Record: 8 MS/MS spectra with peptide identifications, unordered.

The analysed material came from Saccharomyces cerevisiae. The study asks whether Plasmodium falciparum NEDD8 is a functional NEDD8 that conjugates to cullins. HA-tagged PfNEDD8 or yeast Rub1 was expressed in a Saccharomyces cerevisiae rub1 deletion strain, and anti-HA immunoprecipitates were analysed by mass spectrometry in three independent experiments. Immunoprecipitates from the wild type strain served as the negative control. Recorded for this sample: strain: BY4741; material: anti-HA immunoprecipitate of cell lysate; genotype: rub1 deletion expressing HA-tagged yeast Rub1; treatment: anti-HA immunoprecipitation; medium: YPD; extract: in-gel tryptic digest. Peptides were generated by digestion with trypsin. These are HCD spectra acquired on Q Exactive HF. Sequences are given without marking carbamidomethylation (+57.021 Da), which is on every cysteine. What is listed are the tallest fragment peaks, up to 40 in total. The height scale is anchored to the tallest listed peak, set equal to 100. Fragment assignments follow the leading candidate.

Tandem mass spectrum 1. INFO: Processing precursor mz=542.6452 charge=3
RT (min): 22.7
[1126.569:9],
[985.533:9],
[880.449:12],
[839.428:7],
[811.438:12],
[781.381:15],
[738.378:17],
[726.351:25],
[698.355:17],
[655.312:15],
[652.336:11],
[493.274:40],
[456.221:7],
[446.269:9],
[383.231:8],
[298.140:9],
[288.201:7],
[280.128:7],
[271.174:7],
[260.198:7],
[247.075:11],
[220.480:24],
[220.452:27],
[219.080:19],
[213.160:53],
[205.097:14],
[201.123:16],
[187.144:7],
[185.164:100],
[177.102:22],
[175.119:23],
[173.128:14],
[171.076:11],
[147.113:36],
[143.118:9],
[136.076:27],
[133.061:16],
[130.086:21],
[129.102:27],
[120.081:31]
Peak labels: 147.113 (y1 +K), 260.198 (y2 +I), 985.533 (y9), 493.274 (y9++), 213.160 (b2 +LV), 129.102 (y1-H2O), 130.086 (y1-NH3), 185.164 (a2), 456.221 (int DPRS), 655.312 (int PRSDAQ)
Sequence: LVIVTDPRSDAQAIK
Confidence: 90%
Chemical formula: C71H124N20O23 | Error: -0.6 ppm

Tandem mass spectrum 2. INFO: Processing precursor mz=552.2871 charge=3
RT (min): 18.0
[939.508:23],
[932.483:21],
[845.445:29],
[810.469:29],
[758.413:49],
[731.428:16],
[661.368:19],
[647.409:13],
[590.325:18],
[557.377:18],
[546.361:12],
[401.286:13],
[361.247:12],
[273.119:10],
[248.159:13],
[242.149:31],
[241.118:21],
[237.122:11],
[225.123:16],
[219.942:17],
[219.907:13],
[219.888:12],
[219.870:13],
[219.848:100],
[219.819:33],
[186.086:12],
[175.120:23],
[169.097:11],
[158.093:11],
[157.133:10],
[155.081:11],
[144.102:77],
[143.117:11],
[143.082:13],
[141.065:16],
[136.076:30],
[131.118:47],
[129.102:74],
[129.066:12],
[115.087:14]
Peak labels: 248.159 (y2 +TK), 361.247 (y3 +I), 546.361 (y5 +GK), 647.409 (y6 +T), 810.469 (y7 +Y), 939.508 (y8 +E), 242.149 (b2 +LQ), 129.102 (y1-H2O), 225.123 (b2-NH3), 136.076 (Y immonium)
Sequence: LQAANSMEYTGKITK
Confidence: 99%
Chemical formula: C71H119N19O24S | Error: -0.1 ppm

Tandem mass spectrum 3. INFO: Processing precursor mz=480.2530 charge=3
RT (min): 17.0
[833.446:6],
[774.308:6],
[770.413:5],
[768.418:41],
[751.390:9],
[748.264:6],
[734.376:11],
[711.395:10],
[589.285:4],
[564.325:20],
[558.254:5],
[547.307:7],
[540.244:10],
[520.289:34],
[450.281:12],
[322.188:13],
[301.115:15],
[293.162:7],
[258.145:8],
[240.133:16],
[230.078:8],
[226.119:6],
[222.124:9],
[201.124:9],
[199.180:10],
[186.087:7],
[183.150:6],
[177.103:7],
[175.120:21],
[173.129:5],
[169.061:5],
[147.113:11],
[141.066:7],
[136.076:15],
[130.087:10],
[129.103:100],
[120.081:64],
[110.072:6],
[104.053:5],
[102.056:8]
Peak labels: 175.120 (y1 +R), 322.188 (y2 +F), 450.281 (y3 +K), 564.325 (y4 +N), 711.395 (y5 +F), 768.418 (y6 +G), 258.145 (b2 +EK), 558.254 (b5 +AND), 547.307 (y4-NH3), 751.390 (y6-NH3), 240.133 (b2-H2O), 540.244 (b5-H2O), 102.056 (a1), 186.087 (int AN), 230.078 (int ND), 301.115 (int AND), 120.081 (F immonium)
Sequence: EKANDIGFNKFR
Confidence: 99%
Chemical formula: C64H99N19O19 | Error: +0.5 ppm

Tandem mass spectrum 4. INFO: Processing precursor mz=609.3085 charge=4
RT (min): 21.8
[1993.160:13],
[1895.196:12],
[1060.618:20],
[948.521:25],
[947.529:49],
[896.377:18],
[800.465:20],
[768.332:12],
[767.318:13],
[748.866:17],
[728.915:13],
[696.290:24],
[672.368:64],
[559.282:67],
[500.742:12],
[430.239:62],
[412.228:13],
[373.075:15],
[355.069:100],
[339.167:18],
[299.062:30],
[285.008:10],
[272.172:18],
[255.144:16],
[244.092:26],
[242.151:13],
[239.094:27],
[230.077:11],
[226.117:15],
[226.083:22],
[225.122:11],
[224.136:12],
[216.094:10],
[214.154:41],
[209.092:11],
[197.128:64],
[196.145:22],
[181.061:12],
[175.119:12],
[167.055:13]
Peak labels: 175.119 (y1 +R), 272.172 (y2 +P), 430.239 (y4 +GT), 559.282 (y5 +E), 672.368 (y6 +I), 800.465 (y7 +K), 947.529 (y8 +F), 1060.618 (y9 +I), 242.151 (b2 +QI), 255.144 (y2-NH3), 412.228 (y4-H2O), 224.136 (b2-H2O), 225.122 (b2-NH3), 339.167 (b3-NH3), 696.290 (b6-H2O), 767.318 (b7-H2O), 896.377 (b8-H2O), 214.154 (a2), 226.083 (int NE-H2O), 230.077 (int ND), 244.092 (int NE)
Sequence: QINENDAEAM(+15.99)NKIFKIEGTPR
Confidence: 90%
Chemical formula: C103H168N30O36S | Error: +3.7 ppm

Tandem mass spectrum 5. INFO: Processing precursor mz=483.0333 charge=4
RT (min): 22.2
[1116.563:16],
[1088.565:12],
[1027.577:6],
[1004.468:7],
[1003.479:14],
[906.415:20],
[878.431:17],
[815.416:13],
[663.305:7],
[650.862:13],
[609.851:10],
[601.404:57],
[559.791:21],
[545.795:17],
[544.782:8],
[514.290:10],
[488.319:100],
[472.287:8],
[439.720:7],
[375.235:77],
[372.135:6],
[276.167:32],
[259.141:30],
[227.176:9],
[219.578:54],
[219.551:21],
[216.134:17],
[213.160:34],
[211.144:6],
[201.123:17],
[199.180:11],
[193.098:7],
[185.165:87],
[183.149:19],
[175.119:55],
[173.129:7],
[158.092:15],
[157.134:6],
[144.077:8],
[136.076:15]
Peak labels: 175.119 (y1 +R), 276.167 (y2 +T), 375.235 (y3 +V), 488.319 (y4 +L), 601.404 (y5 +I), 213.160 (b2 +LV), 559.791 (b9++), 158.092 (y1-NH3), 259.141 (y2-NH3), 185.165 (a2), 173.129 (int VT-CO), 183.149 (int PI-CO), 199.180 (int II-CO), 201.123 (int VT), 211.144 (int PI), 216.134 (int SK), 227.176 (int II), 372.135 (int PNC), 136.076 (Y immonium)
Sequence: LVSKYRPNCPIILVTR
Confidence: 90%
Chemical formula: C87H149N25O22S | Error: +0.6 ppm

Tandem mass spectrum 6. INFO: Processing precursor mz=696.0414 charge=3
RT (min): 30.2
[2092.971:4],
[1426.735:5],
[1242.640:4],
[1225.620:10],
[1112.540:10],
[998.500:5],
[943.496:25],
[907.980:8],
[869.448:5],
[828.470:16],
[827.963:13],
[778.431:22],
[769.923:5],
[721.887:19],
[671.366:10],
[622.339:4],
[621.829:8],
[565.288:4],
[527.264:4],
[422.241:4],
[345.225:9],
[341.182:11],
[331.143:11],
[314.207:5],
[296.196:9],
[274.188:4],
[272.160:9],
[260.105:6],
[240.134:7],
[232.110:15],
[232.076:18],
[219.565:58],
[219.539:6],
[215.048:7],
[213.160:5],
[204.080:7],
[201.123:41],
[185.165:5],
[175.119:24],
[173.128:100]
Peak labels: 175.119 (y1 +R), 274.188 (y2 +V), 345.225 (y3 +A), 565.288 (y9++), 621.829 (y10++ +I), 671.366 (y11++ +V), 721.887 (y12++ +T), 778.431 (y13++ +L), 827.963 (y14++ +V), 907.980 (y15++ +C), 943.496 (y16++ +A), 201.123 (b2 +SI), 272.160 (b3 +A), 869.448 (y7-NH3), 998.500 (y8-NH3), 1112.540 (y9-NH3), 1225.620 (y10-NH3), 769.923 (y13-NH3++), 173.128 (a2), 185.165 (int VL-CO), 204.080 (int AC-CO), 213.160 (int VL), 232.076 (int AC), 232.110 (int CV-CO), 260.105 (int CV), 296.196 (int VLT-H2O), 314.207 (int VLT), 331.143 (int ACV), 828.470 (y14++ isotope)
Sequence: SIACVLTVINEQQREAVR
Confidence: 99%
Chemical formula: C87H152N28O29S | Error: +1.1 ppm

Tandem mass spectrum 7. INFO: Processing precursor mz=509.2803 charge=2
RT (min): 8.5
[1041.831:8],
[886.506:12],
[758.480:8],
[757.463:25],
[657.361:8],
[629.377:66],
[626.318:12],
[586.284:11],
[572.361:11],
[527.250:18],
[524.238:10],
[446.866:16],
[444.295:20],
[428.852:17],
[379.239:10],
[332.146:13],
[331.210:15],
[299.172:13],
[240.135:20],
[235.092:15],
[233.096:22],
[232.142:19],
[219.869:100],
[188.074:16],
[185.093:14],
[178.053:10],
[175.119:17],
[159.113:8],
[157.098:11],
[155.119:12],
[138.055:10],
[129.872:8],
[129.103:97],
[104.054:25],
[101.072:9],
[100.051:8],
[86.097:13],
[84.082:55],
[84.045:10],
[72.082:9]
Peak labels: 175.119 (y1 +R), 232.142 (y2 +G), 331.210 (y3 +V), 444.295 (y4 +I), 572.361 (y5 +Q), 629.377 (y6 +G), 757.463 (y7 +K), 379.239 (y7++), 886.506 (y8 +E), 233.096 (a2), 299.172 (int GQI), 72.082 (V immonium), 84.045 (E-H2O immonium), 84.082 (K-NH3 immonium), 86.097 (L/I immonium), 101.072 (Q immonium), 104.054 (M immonium)
Sequence: MEKGQIVGR
Confidence: 99%
Chemical formula: C42H76N14O13S | Error: +2.3 ppm

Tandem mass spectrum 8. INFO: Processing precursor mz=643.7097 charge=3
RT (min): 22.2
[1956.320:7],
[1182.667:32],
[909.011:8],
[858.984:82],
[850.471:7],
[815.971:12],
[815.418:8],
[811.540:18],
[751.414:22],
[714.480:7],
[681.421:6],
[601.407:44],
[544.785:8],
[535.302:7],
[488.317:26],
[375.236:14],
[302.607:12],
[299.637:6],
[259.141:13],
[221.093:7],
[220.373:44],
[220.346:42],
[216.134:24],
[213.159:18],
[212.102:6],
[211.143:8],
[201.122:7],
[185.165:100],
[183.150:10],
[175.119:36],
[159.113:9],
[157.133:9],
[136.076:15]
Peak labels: 175.119 (y1 +R), 375.236 (y3 +VT), 488.317 (y4 +L), 601.407 (y5 +I), 714.480 (y6 +I), 811.540 (y7 +P), 1182.667 (y10 +PNC), 751.414 (y12++ +YR), 858.984 (y14++ +SK), 213.159 (b2 +LV), 259.141 (y2-NH3), 850.471 (y14-NH3++), 185.165 (a2), 183.150 (int PI-CO), 201.122 (int VT), 211.143 (int PI), 212.102 (int PN), 216.134 (int SK), 535.302 (int SKYR), 136.076 (Y immonium)
Sequence: LVSKYRPNCPIILVTR
Confidence: 99%
Chemical formula: C87H149N25O22S | Error: +2.2 ppm